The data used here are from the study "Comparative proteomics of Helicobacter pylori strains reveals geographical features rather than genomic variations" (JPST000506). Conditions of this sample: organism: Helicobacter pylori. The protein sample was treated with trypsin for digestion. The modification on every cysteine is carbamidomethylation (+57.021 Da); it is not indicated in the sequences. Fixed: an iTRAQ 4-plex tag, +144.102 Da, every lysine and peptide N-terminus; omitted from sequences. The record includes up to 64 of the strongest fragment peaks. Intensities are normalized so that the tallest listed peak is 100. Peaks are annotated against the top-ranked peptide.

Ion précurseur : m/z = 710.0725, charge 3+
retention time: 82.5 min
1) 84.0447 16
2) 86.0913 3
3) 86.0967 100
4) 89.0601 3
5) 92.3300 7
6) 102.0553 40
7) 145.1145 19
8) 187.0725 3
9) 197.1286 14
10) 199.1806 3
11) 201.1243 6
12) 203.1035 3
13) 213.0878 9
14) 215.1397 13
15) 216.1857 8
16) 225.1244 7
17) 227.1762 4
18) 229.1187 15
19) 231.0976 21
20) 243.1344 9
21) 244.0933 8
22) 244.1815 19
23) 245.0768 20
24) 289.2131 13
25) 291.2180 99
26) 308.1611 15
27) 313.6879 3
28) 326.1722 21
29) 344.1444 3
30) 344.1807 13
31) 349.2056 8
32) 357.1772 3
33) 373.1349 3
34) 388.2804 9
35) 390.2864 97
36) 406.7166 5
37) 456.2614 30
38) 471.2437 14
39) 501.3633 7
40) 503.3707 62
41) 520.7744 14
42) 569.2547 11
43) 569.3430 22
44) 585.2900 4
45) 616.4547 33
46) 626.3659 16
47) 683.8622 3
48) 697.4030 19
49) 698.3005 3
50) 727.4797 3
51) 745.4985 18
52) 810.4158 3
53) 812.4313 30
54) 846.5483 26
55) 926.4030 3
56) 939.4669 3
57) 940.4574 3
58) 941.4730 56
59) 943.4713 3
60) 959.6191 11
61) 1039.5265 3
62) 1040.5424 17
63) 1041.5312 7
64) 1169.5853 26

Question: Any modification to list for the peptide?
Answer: No reportable modification.

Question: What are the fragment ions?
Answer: 291.2180 y1 | 390.2864 y2 | 503.3707 y3 | 616.4547 y4 | 745.4985 y5 | 846.5483 y6 | 244.1815 b1 | 456.2614 b3 | 569.3430 b4 | 626.3659 b5 | 697.4030 b6 | 812.4313 b7 | 941.4730 b8 | 1040.5424 b9 | 1169.5853 b10 | 727.4797 y5-H2O | 216.1857 a1 | 187.0725 internal AD | 197.1286 internal IT-H2O | 199.1806 internal IL-CO | 201.1243 internal DI-CO | 203.1035 internal TE-CO | 213.0878 internal PD | 215.1397 internal IT | 225.1244 internal EI-H2O | 227.1762 internal IL | 229.1187 internal DI | 231.0976 internal TE | 243.1344 internal EI | 244.0933 internal GAD | 245.0768 internal DE | 326.1722 internal PDI | 344.1444 internal DEV | 344.1807 internal EIT | 357.1772 internal DIGA | 373.1349 internal GADE | 471.2437 internal EVEI | 84.0447 imm E-H2O | 86.0967 imm L/I | 102.0553 imm E

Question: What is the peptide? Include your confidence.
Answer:
  VPDIGADEVEITEILVK 0.99

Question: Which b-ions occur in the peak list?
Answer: b1, b3, b4, b5, b6, b7, b8, b9 and b10.

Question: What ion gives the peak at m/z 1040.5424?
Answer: It is b9 at m/z 1040.5424: the first 9 residues (VPDIGADEV), charge 1+.

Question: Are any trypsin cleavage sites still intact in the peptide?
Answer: Missed cleavages: none.